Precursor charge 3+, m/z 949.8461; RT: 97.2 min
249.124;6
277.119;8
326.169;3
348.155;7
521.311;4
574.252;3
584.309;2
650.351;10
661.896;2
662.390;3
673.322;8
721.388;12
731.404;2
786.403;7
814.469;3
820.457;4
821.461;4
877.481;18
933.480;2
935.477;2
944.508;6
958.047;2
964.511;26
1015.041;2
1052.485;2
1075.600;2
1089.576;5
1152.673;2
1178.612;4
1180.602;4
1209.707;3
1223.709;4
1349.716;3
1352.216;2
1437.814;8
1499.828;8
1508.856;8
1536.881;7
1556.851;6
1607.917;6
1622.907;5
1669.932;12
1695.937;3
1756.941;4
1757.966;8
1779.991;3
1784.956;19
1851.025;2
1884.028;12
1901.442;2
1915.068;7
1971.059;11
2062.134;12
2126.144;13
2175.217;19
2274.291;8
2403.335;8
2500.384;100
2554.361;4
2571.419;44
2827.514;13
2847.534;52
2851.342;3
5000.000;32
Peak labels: y4 521.311, y5 +E 650.351, y6 +A 721.388, y7 +V 820.457, y8 +G 877.481, y9 +S 964.511, y11 +DV 1178.612, y14++ +LGL 731.404, y18 1915.068, y19 +F 2062.134, y20 +L 2175.217, y21 +V 2274.291, y22 +E 2403.335, y23 +P 2500.384, y24 +A 2571.419, b2 +FE 277.119, b3 +A 348.155, b5 +PE 574.252, b6 +V 673.322, b7 +L 786.403, b8 +F 933.480, b9 +R 1089.576, b13 1499.828, b14 +G 1556.851, b15 +L 1669.932, b16 +D 1784.956, b17 +V 1884.028, b18 +S 1971.059, b24 2554.361, a2 249.124, p 2847.534, PEV internal 326.169
Best hit: FEAPEVLFRPSLLGLDVSGVAEQVFK (99%)
Monoisotopic mass: 2846.5218 Da
Matched intensity: 73%
Backbone bonds with an ion: 20 of 25

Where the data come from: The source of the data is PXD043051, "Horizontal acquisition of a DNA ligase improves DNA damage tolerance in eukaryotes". This one is from Adineta vaga. Sample conditions: material: whole animal soluble protein extract. enzyme=trypsin. Spectra were acquired on timsTOF Pro.